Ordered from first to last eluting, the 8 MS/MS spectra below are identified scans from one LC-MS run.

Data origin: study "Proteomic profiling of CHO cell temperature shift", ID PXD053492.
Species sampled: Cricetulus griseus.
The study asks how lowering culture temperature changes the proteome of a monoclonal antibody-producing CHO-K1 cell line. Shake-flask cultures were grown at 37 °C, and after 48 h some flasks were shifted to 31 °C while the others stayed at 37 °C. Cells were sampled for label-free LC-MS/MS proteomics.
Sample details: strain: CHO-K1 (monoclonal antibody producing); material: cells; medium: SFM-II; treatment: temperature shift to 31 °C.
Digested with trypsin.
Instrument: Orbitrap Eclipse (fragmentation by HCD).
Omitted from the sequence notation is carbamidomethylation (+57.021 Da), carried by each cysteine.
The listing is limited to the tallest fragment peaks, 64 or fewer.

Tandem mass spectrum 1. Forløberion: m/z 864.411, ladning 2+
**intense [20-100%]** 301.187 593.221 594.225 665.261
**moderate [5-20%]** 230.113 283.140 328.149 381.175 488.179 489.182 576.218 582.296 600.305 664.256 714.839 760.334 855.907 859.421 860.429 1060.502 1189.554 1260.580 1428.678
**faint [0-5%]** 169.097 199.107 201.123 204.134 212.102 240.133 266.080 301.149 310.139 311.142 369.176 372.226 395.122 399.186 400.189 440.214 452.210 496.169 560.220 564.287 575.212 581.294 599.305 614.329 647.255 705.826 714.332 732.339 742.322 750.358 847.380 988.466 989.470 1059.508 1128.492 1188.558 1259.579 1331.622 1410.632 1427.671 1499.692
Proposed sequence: QTAPAAEAEGSTNQAPGK, 99%
Intensity explained: 23%
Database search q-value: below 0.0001
From protein: Alpha-taxilin (Txlna, G3H949)
Taxon: Cricetulus griseus
Neutral mass: 1726.807 Da
Peak labels: 204.134 y2, 301.187 y3, 372.226 y4, 614.329 y6, 859.421 y9, 988.466 y10, 1059.508 y11, 1188.558 y12, 1259.579 y13, 1427.671 y15, 714.332 y15^2+, 230.113 b2, 301.149 b3, 705.826 y15-NH3^2+, 212.102 b2-H2O, 283.140 b3-H2O, 381.175 b4-NH3, 452.210 b5-NH3, 1410.632 b15-NH3, 855.907 parent-NH3^2+, 240.133 int APA, 369.176 int PAAE, 440.214 int PAAEA

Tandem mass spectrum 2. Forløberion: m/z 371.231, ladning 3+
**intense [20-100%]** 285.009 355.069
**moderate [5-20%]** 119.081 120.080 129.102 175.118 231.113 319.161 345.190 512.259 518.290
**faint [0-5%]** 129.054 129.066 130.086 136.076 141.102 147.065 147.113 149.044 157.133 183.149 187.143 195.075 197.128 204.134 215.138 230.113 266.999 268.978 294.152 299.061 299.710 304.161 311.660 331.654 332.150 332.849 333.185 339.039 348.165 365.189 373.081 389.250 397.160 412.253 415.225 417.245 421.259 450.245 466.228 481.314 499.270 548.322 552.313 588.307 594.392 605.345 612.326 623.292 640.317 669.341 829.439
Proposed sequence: AAKPLLTLER, 90%
Intensity explained: 8%
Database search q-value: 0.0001
From protein: Ribosome quality control complex subunit NEMF (LOC100771080, A0A8C2MHG6)
Taxon: Cricetulus griseus
Neutral mass: 1110.671 Da
Peak labels: 175.118 y1, 304.161 y2, 417.245 y3, 518.290 y4, 421.259 y7^2+, 481.314 b5, 594.392 b6, 412.253 y7-H2O^2+

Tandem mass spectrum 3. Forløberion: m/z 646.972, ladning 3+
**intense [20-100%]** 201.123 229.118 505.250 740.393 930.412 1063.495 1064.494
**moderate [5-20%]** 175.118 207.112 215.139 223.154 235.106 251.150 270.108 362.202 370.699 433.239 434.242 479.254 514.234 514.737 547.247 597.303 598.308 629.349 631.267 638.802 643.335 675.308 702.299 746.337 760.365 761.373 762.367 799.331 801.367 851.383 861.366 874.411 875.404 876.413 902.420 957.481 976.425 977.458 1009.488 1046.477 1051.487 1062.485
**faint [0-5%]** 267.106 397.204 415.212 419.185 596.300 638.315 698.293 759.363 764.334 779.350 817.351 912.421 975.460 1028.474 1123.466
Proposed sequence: REESEAVEPGDPPEELR, 99%
Intensity explained: 29%
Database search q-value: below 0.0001
From protein: Tyrosine-protein phosphatase non-receptor type 23 (Ptpn23, A0A8C2MAH0)
Taxon: Cricetulus griseus
Neutral mass: 1937.894 Da
Peak labels: 175.118 y1, 643.335 y5, 740.393 y6, 370.699 y6^2+, 1009.488 y9, 505.250 y9^2+, 631.267 b5, 702.299 b6, 801.367 b7, 930.412 b8, 514.234 b9^2+, 817.351 b15-H2O^2+, 902.420 a8, 270.108 int PGD, 397.204 int AVEP

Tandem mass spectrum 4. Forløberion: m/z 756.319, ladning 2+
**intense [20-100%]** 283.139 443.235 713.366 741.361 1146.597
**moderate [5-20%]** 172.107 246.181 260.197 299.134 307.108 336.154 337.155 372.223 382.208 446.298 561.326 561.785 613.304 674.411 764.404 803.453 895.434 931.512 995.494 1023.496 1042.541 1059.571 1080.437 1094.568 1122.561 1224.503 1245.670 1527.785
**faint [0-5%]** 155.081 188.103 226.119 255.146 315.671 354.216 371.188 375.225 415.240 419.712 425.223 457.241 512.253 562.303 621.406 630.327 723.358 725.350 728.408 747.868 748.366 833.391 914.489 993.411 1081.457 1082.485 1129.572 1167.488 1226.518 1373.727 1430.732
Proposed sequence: VGMGSSCDDEVDIK, 90%
Intensity explained: 8%
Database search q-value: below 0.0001
Neutral mass: 1510.623 Da
Peak labels: 260.197 y2, 375.225 y3, 833.391 y7, 993.411 y8, 1080.437 y9, 1167.488 y10, 1224.503 y11

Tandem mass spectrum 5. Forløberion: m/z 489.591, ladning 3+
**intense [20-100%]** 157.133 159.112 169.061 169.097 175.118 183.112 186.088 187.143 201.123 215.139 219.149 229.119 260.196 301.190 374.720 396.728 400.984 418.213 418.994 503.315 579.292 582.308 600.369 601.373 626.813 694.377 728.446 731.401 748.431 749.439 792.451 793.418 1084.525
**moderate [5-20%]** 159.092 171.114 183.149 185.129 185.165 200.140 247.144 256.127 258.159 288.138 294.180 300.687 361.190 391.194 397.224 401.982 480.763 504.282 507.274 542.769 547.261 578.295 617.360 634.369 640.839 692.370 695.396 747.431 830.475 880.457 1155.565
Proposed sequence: ITPASTFDMDKLK, 99%
Intensity explained: 18%
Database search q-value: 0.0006
Neutral mass: 1465.751 Da
Peak labels: 260.196 y2, 503.315 y4, 1084.525 y9, 542.769 y9^2+, 1155.565 y10, 578.295 y10^2+, 626.813 y11^2+, 418.213 y11^3+, 215.139 b2, 294.180 b3-H2O, 187.143 a2

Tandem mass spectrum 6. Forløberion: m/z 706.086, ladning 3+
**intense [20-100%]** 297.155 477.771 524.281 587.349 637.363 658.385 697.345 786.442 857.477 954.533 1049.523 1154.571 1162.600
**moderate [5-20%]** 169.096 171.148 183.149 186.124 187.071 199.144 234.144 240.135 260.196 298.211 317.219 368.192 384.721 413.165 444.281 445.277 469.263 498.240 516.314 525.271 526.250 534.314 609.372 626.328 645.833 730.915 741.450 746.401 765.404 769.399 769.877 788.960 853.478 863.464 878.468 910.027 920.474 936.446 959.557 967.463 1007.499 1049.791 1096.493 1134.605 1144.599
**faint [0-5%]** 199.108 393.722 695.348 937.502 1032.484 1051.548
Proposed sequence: VVVLEVQQRPQVPSIPISK, 90%
Intensity explained: 11%
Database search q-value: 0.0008
Neutral mass: 2115.236 Da
Peak labels: 234.144 y2, 444.281 y4, 741.450 y7, 788.960 y14^2+, 853.478 y15^2+, 910.027 y16^2+, 959.557 y17^2+, 199.144 b2, 298.211 b3, 730.915 y13-NH3^2+, 171.148 a2
Likely also present: LPQGQLPEGELPAQAAAGAGIK/3 at m/z 706.05, with 260.196 y2, 317.219 y3, 445.277 y5, 516.314 y6, 524.281 b5, 587.349 y7, 637.363 b6, 658.385 y8, 786.442 y9, 857.477 y10, 863.464 b8, 954.533 y11, 1049.523 b10, 1162.600 b11

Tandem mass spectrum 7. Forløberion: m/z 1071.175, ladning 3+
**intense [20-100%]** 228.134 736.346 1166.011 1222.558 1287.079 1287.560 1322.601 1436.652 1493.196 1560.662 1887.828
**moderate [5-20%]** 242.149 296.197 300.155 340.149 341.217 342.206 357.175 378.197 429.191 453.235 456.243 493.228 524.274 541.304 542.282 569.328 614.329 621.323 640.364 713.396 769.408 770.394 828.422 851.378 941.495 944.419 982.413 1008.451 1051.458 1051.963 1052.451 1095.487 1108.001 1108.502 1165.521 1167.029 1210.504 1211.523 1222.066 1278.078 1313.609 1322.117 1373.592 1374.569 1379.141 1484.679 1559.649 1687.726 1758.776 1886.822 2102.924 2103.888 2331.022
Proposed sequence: VQLDLAEIDLSQGAAQWYDLMDDKDKGSS, 99%
Intensity explained: 49%
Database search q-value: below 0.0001
From protein: Extended synaptotagmin-1 (Esyt1, A0A8C2MCB3)
Taxon: Cricetulus griseus
Neutral mass: 3210.503 Da
Peak labels: 378.197 y4, 493.228 y5, 621.323 y6, 736.346 y7, 851.378 y8, 982.413 y9, 1095.487 y10, 1373.592 y12, 1559.649 y13, 1687.726 y14, 1758.776 y15, 1886.822 y17, 1051.458 y19^2+, 1108.001 y20^2+, 1165.521 y21^2+, 1222.066 y22^2+, 228.134 b2, 341.217 b3, 456.243 b4, 569.328 b5, 640.364 b6, 769.408 b7, 1278.078 y23-NH3^2+, 242.149 int QL, 300.155 int DLA, 357.175 int QLD, 1051.963 y19^2+ isotope, 1108.502 y20^2+ isotope, 1560.662 y13 isotope, 1887.828 y17 isotope

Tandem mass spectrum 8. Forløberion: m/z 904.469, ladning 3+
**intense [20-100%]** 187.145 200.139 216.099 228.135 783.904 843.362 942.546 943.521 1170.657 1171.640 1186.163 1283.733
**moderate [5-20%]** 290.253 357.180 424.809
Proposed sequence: NLELDEEVLQNMLDLPTWLAINK, 90%
Intensity explained: 60%
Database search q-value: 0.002
Neutral mass: 2710.385 Da
Peak labels: 942.546 y8, 1170.657 y10, 1283.733 y11, 228.135 b2, 357.180 b3, 843.362 b7, 200.139 a2